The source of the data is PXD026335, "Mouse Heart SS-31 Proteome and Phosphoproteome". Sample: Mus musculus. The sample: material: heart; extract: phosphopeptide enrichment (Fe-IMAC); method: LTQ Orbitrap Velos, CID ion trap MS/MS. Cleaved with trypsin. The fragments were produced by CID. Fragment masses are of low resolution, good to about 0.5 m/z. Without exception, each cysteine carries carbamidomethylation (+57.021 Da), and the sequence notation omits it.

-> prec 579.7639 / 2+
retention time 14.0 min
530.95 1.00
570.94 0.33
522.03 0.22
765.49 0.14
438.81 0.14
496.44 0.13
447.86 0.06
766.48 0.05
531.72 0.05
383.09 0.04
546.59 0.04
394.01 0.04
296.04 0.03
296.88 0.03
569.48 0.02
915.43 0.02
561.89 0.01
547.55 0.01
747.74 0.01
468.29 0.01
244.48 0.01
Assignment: S[+79.9663]PEPVTSHPK
Confidence in the match: firm
PTMs: phosphorylation on S1
Bonds covered: 6 of 9
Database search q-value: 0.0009
Protein's organism: Mus musculus
Measured neutral mass: 1157.513 Da
Fragment matches: 296.04 b3-98, 394.01 b3, 438.81 y8-18^2, 447.86 y8^2, 468.29 y4, 496.44 y9^2, 530.95 precursor-98^2, 569.48 y5, 570.94 precursor-18^2, 765.49 y7, 766.48 y7 iso1, 915.43 b8